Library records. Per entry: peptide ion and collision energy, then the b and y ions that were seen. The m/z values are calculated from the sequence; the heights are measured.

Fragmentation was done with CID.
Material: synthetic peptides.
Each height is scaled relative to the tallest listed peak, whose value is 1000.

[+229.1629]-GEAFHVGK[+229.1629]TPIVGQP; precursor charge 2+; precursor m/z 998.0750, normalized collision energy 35
416.234, Intensität 20 [b2] / 487.271, Intensität 20 [b3] /
610.356, Intensität 10 [y6] / 634.340, Intensität 40 [b4] /
642.877, Intensität 40 [b8^2+] / 693.401, Intensität 50 [b9^2+] /
711.404, Intensität 20 [y7] / 741.927, Intensität 10 [b10^2+] /
771.399, Intensität 80 [b5] / 798.469, Intensität 250 [b11^2+] /
848.003, Intensität 340 [b12^2+] / 870.467, Intensität 80 [b6] /
876.514, Intensität 130 [b13^2+] / 927.489, Intensität 20 [b7] /
940.543, Intensität 1000 [b14^2+] / 1125.683, Intensität 70 [y9] /
1224.751, Intensität 20 [y10] / 1284.746, Intensität 30 [b8] /
1361.810, Intensität 20 [y11] / 1385.794, Intensität 30 [b9]

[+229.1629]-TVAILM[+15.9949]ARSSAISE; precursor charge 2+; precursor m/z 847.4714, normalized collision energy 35
331.218, Intensität 167 [b1] / 430.286, Intensität 167 [b2] /
501.323, Intensität 333 [b3] / 614.407, Intensität 333 [b4] /
673.887, Intensität 167 [b11^2+] / 727.492, Intensität 333 [b5] /
730.429, Intensität 833 [b12^2+] / 773.945, Intensität 1000 [b13^2+] /
820.416, Intensität 167 [y8] / 1080.535, Intensität 167 [y10]

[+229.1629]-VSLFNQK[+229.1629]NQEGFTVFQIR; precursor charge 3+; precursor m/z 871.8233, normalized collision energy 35
288.203, Intensität 10 [y2] / 329.239, Intensität 130 [b1] /
416.271, Intensität 130 [b2] / 529.355, Intensität 130 [b3] /
548.793, Intensität 20 [y9^2+] / 563.330, Intensität 130 [y4] /
638.395, Intensität 120 [b7^2+] / 662.398, Intensität 50 [y5] /
676.423, Intensität 140 [b4] / 695.416, Intensität 210 [b8^2+] /
759.446, Intensität 150 [b9^2+] / 763.446, Intensität 140 [y6] /
790.466, Intensität 100 [b5] / 823.967, Intensität 650 [b10^2+] /
848.473, Intensität 160 [y12^2+] / 852.478, Intensität 190 [b11^2+] /
910.515, Intensität 100 [y7] / 912.502, Intensität 210 [y13^2+] /
918.525, Intensität 90 [b6] / 926.012, Intensität 110 [b12^2+] /
967.536, Intensität 640 [y8] / 969.523, Intensität 240 [y14^2+] /
976.536, Intensität 220 [b13^2+] / 1026.070, Intensität 310 [b14^2+] /
1043.058, Intensität 220 [y15^2+] / 1096.579, Intensität 100 [y9] /
1099.600, Intensität 450 [y16^2+] / 1143.116, Intensität 1000 [y17^2+] /
1163.633, Intensität 330 [b16^2+] / 1220.175, Intensität 460 [b17^2+] /
1224.637, Intensität 90 [y10] / 1275.782, Intensität 20 [b7] /
1338.680, Intensität 130 [y11] / 1938.039, Intensität 10 [y14]

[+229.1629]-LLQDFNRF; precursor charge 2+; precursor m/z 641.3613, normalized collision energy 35
322.187, Intensität 12 [y2] / 343.254, Intensität 120 [b1] /
436.230, Intensität 96 [y3] / 456.338, Intensität 120 [b2] /
558.822, Intensität 301 [b7^2+] / 583.299, Intensität 819 [y4] /
584.397, Intensität 361 [b3] / 698.326, Intensität 84 [y5] /
699.424, Intensität 1000 [b4] / 826.384, Intensität 84 [y6] /
846.492, Intensität 96 [b5] / 939.468, Intensität 181 [y7] /
960.535, Intensität 72 [b6]

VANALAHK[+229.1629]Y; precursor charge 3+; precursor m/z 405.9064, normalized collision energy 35
171.113, Intensität 130 [b2] / 182.081, Intensität 50 [y1] /
285.156, Intensität 20 [b3] / 338.703, Intensität 10 [y3^2+] /
339.190, Intensität 20 [b7^2+] / 356.193, Intensität 20 [b4] /
374.221, Intensität 60 [y4^2+] / 430.763, Intensität 60 [y5^2+] /
466.282, Intensität 130 [y6^2+] / 517.819, Intensität 170 [b8^2+] /
523.303, Intensität 1000 [y7^2+] / 539.339, Intensität 50 [y2] /
540.314, Intensität 20 [b6] / 558.822, Intensität 600 [y8^2+]

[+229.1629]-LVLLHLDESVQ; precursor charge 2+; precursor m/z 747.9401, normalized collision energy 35
343.254, Intensität 37 [b1] / 403.279, Intensität 185 [b5^2+] /
414.198, Intensität 37 [y7^2+] / 442.323, Intensität 37 [b2] /
459.821, Intensität 130 [b6^2+] / 517.334, Intensität 426 [b7^2+] /
555.407, Intensität 93 [b3] / 577.246, Intensität 37 [y5] /
581.855, Intensität 1000 [b8^2+] / 625.371, Intensität 833 [b9^2+] /
668.491, Intensität 259 [b4] / 674.906, Intensität 111 [b10^2+] /
690.330, Intensität 56 [y6] / 805.550, Intensität 167 [b5] /
827.389, Intensität 74 [y7] / 918.634, Intensität 93 [b6] /
940.473, Intensität 19 [y8] / 1033.661, Intensität 74 [b7] /
1053.557, Intensität 37 [y9] / 1152.626, Intensität 37 [y10] /
1162.703, Intensität 37 [b8] / 1249.735, Intensität 19 [b9]

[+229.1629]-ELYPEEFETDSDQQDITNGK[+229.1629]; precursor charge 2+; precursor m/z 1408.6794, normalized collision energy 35
433.297, Intensität 70 [y2] / 472.297, Intensität 350 [b2] /
547.340, Intensität 100 [y3] / 635.360, Intensität 870 [b3] /
648.388, Intensität 300 [y4] / 732.413, Intensität 30 [b4] /
761.472, Intensität 440 [y5] / 861.456, Intensität 210 [b5] /
876.499, Intensität 180 [y6] / 990.498, Intensität 310 [b6] /
1004.557, Intensität 110 [y7] / 1091.503, Intensität 60 [y17^2+] /
1132.616, Intensität 620 [y8] / 1137.567, Intensität 220 [b7] /
1173.035, Intensität 40 [y18^2+] / 1229.577, Intensität 40 [y19^2+] /
1247.643, Intensität 110 [y9] / 1266.609, Intensität 390 [b8] /
1334.675, Intensität 1000 [y10] / 1367.657, Intensität 120 [b9] /
1449.702, Intensität 130 [y11] / 1482.684, Intensität 780 [b10] /
1550.750, Intensität 270 [y12] / 1569.716, Intensität 50 [b11] /
1679.792, Intensität 170 [y13] / 1684.743, Intensität 600 [b12] /
1812.801, Intensität 70 [b13] / 1826.861, Intensität 230 [y14] /
1940.860, Intensität 70 [b14] / 1955.903, Intensität 90 [y15]

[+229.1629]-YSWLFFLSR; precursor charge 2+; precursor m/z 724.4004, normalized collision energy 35
262.151, Intensität 40 [y2] / 375.235, Intensität 60 [y3] /
391.732, Intensität 30 [y6^2+] / 393.234, Intensität 320 [b1] /
480.266, Intensität 260 [b2] / 522.303, Intensität 160 [y4] /
528.287, Intensität 10 [y8^2+] / 666.345, Intensität 400 [b3] /
669.372, Intensität 340 [y5] / 779.429, Intensität 860 [b4] /
782.456, Intensität 310 [y6] / 926.497, Intensität 1000 [b5] /
968.535, Intensität 400 [y7] / 1055.567, Intensität 930 [y8] /
1073.566, Intensität 680 [b6] / 1186.650, Intensität 320 [b7] /
1273.682, Intensität 250 [b8]